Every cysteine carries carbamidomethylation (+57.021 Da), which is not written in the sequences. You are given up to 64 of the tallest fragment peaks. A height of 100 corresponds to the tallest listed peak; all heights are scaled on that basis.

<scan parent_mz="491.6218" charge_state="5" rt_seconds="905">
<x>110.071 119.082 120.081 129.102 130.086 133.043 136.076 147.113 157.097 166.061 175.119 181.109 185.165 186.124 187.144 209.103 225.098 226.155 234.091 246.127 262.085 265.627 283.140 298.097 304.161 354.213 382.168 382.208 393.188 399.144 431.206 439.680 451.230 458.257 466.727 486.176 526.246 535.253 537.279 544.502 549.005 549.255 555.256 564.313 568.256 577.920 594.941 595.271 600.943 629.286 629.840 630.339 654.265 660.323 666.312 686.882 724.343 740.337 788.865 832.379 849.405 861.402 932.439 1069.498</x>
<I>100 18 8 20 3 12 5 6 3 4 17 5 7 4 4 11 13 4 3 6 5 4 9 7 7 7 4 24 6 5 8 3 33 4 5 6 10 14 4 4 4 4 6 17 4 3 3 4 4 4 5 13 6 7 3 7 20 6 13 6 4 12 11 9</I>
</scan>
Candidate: TCHSPAHSPCHIHAHCLFER (confidence 99%)
Elemental formula: C103H152N36O29S3; Backbone bonds with an ion: 16 of 19; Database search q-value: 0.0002; Protein: Thrombospondin-3 (THBS3, P49746); Residues: 417-436; Protein's organism: Homo sapiens
Explained peaks: {"175.119": "y1+", "304.161": "y2+", "451.230": "y3+", "564.313": "y4+", "724.343": "y5+", "861.402": "y6+", "431.206": "y6++", "932.439": "y7+", "466.727": "y7++", "1069.498": "y8+", "535.253": "y8++", "660.323": "y10++", "740.337": "y11++", "788.865": "y12++", "526.246": "y12+++", "832.379": "y13++", "555.256": "y13+++", "600.943": "y14+++", "262.085": "b2+", "399.144": "b3+", "486.176": "b4+", "654.265": "b6+", "439.680": "b8++", "234.091": "a2+", "181.109": "int. AH-CO", "209.103": "int. AH", "225.098": "int. HS", "298.097": "int. CH", "393.188": "int. HSPA", "110.071": "imm H", "120.081": "imm F", "133.043": "imm C(cam)"}

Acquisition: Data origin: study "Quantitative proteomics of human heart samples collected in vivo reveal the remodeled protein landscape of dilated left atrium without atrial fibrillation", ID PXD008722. Organism(s): Homo sapiens. The sample: material: right atrium biopsy; clinical group: mitral valve regurgitation; fraction: 7. The sample was digested using trypsin. Setup: Q Exactive, HCD.